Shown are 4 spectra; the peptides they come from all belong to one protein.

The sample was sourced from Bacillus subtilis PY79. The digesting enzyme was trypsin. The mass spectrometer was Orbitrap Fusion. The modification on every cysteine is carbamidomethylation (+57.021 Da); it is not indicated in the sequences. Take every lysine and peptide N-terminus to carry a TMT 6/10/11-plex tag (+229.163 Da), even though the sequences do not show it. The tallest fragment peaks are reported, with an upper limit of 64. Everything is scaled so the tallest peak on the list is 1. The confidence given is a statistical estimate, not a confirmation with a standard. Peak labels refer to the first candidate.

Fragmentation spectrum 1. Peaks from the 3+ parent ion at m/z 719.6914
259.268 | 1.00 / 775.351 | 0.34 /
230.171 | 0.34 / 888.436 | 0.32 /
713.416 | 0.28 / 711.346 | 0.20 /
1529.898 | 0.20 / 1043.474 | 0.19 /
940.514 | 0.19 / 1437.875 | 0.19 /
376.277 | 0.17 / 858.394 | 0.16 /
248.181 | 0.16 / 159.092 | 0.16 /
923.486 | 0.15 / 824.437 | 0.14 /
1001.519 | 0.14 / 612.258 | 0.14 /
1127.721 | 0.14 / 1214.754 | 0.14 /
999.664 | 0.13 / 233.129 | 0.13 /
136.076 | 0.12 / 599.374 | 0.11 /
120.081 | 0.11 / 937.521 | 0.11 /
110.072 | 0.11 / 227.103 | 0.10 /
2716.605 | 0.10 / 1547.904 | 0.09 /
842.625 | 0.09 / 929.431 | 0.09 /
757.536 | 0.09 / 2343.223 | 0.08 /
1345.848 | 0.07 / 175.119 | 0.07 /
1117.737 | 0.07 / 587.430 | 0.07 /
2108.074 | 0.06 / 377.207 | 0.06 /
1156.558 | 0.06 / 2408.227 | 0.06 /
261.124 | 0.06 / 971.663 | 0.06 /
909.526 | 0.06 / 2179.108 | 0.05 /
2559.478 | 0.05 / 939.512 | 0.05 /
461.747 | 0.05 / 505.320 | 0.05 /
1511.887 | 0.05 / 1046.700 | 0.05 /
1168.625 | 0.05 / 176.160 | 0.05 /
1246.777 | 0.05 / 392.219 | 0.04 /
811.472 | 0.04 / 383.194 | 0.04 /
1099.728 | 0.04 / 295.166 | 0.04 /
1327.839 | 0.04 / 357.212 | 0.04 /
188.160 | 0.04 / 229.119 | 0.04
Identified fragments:
y1 +R	175.119
y4 +YCN	612.258
y6 +FV	858.394
y7 +A	929.431
y8 +N	1043.474
y9 +I	1156.558
b1 +M[Oxidation]	377.207
b5	775.351
b6 +L	888.436
b7 +L	1001.519
b6-CH4SO	824.437
b7-CH4SO	937.521
imm. F	120.081
imm. Y	136.076
intact tag	230.171
Peptide call: M[Oxidation]PDADLLINAFVYCNR
Assignment confidence: secure, 99%
Likely also present: KIGIEQSLSDVEAALKEK/4 at m/z 719.44, with y1 376.277, y2 505.320, b3 757.536, b5 999.664, y5 1046.700, y6 1117.737, b6 1127.721, b7 1214.754, y7 1246.777, b8 1327.839, y8 1345.848, b10 1529.898, y10 1547.904

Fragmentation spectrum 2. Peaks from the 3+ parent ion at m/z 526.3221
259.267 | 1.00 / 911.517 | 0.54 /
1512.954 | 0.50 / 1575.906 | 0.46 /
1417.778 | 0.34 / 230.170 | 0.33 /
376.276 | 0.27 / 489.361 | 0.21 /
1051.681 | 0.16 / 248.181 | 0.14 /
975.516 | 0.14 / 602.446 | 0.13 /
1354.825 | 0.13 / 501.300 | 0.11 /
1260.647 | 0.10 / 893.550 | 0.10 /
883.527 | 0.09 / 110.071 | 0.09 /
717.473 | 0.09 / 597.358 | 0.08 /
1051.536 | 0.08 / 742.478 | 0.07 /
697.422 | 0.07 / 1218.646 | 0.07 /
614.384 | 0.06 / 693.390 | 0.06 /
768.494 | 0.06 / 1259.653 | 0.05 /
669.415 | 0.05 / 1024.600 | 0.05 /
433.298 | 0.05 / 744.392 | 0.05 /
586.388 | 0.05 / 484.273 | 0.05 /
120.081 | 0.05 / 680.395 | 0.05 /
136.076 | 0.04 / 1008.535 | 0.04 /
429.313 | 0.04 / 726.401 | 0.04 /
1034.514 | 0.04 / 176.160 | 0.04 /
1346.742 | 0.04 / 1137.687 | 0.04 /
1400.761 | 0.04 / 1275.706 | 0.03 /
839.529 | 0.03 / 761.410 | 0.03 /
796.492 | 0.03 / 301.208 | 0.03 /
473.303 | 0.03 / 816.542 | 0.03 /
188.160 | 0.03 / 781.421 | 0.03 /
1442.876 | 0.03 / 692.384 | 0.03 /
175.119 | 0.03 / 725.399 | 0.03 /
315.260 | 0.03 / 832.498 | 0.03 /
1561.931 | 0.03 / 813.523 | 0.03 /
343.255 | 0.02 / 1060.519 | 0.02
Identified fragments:
y1 +K	376.276
y2 +L	489.361
y3 +I	602.446
y4 +D	717.473
y5 +V	816.542
b2 +RD	501.300
b3 +L	614.384
b6 +M[Oxidation]VD	975.516
b2-NH3	484.273
b3-NH3	597.358
b4-CH4SO	697.422
b4-NH3	744.392
b5-CH4SO	796.492
b6-CH4SO	911.517
b7-CH4SO	1024.600
b8-CH4SO	1137.687
a2	473.303
a3	586.388
intact tag	230.170
Peptide call: RDLM[Oxidation]VDILK
Assignment confidence: secure, 99%

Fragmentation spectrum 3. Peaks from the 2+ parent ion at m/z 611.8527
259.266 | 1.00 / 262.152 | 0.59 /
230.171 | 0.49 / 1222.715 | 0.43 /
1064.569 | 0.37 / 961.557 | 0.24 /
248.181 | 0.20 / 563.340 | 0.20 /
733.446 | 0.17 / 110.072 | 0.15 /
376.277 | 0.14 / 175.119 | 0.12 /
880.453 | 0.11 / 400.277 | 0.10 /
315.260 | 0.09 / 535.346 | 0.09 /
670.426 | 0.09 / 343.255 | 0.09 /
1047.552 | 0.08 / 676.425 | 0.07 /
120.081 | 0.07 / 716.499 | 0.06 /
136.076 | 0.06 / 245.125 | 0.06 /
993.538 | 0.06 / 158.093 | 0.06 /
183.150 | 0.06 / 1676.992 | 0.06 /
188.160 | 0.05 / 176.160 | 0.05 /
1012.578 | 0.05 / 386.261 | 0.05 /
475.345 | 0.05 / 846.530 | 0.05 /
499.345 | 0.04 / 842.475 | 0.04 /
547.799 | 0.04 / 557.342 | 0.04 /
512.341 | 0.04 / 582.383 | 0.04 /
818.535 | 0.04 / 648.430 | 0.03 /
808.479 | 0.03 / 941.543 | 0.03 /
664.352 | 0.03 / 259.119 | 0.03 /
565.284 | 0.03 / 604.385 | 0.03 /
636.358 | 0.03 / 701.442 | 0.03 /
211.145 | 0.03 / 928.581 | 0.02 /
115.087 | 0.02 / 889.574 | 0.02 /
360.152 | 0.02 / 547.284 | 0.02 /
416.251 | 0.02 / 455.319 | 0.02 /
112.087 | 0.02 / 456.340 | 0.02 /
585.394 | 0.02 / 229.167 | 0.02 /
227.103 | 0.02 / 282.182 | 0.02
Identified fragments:
y1 +R	175.119
y2 +S	262.152
y5 +GLD	547.284
y8 +GYI	880.453
b1 +L	343.255
b2 +G	400.277
b3 +Y	563.340
b4 +I	676.425
b5 +G	733.446
b6 +L	846.530
b7 +D	961.557
y1-NH3	158.093
y2-NH3	245.125
y3-NH3	360.152
a1	315.260
a3	535.346
a4	648.430
a6	818.535
imm. R-NH3	112.087
imm. Y	136.076
intact tag	230.171
Peptide call: LGYIGLDSR
Assignment confidence: secure, 99%

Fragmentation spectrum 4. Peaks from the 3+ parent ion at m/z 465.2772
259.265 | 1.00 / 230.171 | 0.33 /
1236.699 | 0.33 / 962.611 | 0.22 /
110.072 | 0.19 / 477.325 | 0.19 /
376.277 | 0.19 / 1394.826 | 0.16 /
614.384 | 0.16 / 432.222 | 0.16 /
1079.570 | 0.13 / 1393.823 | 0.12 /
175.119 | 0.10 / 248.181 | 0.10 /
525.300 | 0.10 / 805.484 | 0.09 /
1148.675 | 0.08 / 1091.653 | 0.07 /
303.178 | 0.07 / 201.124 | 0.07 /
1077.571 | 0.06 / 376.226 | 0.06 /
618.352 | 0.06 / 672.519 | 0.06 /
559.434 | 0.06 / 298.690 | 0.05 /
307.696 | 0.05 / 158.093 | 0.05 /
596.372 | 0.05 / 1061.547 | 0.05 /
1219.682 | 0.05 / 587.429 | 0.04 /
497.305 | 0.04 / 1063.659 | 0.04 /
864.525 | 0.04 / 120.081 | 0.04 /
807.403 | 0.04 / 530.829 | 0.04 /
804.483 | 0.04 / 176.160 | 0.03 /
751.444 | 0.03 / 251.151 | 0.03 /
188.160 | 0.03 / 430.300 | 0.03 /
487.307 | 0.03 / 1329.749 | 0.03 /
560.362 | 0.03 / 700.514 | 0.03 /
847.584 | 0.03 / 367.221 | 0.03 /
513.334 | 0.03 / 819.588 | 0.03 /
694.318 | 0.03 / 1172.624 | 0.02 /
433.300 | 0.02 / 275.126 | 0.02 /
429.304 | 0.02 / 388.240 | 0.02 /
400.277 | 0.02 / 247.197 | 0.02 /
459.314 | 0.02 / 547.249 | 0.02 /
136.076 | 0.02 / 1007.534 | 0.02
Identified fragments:
y1 +R	175.119
y3 +GA	303.178
y4 +E	432.222
y5 +D	547.249
y6 +F	694.318
y7 +L	807.403
b1 +K	587.429
b2 +L	700.514
b3 +F	847.584
b4 +D	962.611
b5 +E	1091.653
b6 +G	1148.675
y1-NH3	158.093
a1	559.434
a2	672.519
a3	819.588
a5	1063.659
precursor	1393.823
imm. F	120.081
intact tag	230.171
precursor M+1	1394.826
Peptide call: KLFDEGAR
Assignment confidence: secure, 99%

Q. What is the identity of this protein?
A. Putative aspartate aminotransferase YhdR (yhdR, O07587).

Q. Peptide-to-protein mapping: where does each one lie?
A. KLFDEGAR (22-29), LGYIGLDSR (252-260), MPDADLLINAFVYCNR (261-276), RDLMVDILK (308-316).

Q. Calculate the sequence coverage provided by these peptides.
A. That is 42 of 393 residues, so 11%.